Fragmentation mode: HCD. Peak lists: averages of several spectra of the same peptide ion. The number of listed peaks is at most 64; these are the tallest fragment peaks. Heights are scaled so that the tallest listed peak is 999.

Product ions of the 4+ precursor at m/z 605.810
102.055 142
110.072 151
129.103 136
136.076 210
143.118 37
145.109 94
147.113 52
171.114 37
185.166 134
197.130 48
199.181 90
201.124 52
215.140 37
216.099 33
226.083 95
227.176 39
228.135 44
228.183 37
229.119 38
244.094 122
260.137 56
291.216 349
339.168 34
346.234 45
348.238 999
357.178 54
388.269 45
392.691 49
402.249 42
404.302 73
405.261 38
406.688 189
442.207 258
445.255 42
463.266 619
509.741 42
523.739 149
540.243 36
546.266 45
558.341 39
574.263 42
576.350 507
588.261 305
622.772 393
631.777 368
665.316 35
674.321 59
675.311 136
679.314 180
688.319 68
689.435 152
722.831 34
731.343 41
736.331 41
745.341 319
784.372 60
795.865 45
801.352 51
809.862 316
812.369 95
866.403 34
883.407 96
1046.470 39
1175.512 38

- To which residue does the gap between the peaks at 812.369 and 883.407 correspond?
  Difference 71.038, in line with alanine (A) (residue mass 71.037).

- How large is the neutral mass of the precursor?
  2419.211 Da = 4 × (m/z − 1.00728).

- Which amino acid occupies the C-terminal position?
  Lysine, K.

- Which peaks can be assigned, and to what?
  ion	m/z
y(1) +K(itraq4)	291.216
y(2) +G	348.238
y(3) +D	463.266
y(4) +L	576.350
y(5) +I	689.435
b(1) +(itraq4)-D	260.137
b(4) +ATN	546.266
b(5) +E	675.311
b(6) +H	812.369
b(6)^2+	406.688
b(7) +A	883.407
b(7)^2+	442.207
b(8) +Y	1046.470
b(8)^2+	523.739
b(9) +E	1175.512
b(9)^2+	588.261
b(10)^2+ +S	631.777
b(11)^2+ +L	688.319
b(12)^2+ +N	745.341
b(13)^2+ +E	809.862
b(14)^2+ +L	866.403
y(3)-H2O	445.255
y(4)-H2O	558.341
b(10)-H2O^2+	622.772
b(11)-H2O^2+	679.314
b(12)-H2O^2+	736.331
b(13)-NH3^2+	801.352
a(6)	784.372
int. LI-CO	199.181
int. SL	201.124
int. TN	216.099
int. NE-H2O	226.083
int. LI	227.176
int. LN	228.135
int. LD	229.119
int. NE	244.094
int. LNE-H2O	339.168
int. LNE	357.178
Imm-E	102.055
Imm-H	110.072
Imm-Y	136.076
intact tag	145.109

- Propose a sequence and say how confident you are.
  (itraq4)-DATNEHAYESLNELILDGK(itraq4)
ID confidence: 0.99

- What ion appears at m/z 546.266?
  The ion at m/z 546.266 is b(4), corresponding to the first 4 residues (DATN), charge 1+.

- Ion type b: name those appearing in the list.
  b1, b4, b5, b6, b7, b8, b9, b10, b11, b12, b13 and b14.

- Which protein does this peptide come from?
  Acidic leucine-rich nuclear phosphoprotein 32-related protein (PF14_0257, Q8ILI6), residues 22 to 40.

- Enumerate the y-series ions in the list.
  y1, y2, y3, y4 and y5.